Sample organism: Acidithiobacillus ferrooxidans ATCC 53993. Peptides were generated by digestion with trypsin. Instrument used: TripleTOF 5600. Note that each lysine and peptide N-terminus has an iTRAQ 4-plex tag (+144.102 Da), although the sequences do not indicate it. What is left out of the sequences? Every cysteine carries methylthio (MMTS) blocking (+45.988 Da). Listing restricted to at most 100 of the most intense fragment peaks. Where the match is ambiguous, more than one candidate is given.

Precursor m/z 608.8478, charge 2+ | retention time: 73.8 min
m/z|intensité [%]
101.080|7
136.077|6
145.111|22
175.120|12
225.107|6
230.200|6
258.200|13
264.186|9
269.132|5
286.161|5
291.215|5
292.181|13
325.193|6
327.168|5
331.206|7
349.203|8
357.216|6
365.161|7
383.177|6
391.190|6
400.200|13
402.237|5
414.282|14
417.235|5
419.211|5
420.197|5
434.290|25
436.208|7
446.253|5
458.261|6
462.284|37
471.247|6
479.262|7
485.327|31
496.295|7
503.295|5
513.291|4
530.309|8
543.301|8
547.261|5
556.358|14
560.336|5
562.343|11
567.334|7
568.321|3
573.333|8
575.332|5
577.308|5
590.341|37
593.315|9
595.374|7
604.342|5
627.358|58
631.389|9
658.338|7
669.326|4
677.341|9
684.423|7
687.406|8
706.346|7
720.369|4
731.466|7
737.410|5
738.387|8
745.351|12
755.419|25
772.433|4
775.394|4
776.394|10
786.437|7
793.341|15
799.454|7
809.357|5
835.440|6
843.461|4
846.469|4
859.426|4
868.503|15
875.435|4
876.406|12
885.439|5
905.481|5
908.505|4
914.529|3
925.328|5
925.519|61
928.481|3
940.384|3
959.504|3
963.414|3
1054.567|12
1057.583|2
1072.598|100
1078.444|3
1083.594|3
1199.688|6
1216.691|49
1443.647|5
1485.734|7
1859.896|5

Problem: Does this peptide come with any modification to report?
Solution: No, there is none to report.

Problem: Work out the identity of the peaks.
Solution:
ion	m/z
intact tag	145.111
y1	175.120
a1	264.186
b1	292.181
b2	349.203
y3-NH3	400.200
a3	434.290
b3	462.284
y4-NH3	513.291
y4	530.309
b4	590.341
y5	627.358
b5	687.406
y6-NH3	738.387
y6	755.419
y7	868.503
y8-NH3	908.505
b7	914.529
y8	925.519
precursor	1216.691

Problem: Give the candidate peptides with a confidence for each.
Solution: FGLQPLNQR - 99%

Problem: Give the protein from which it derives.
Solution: phospholipase C (DN052_14520, A0A2W1KLD3), residues 493 to 501.

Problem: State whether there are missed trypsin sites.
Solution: No, none.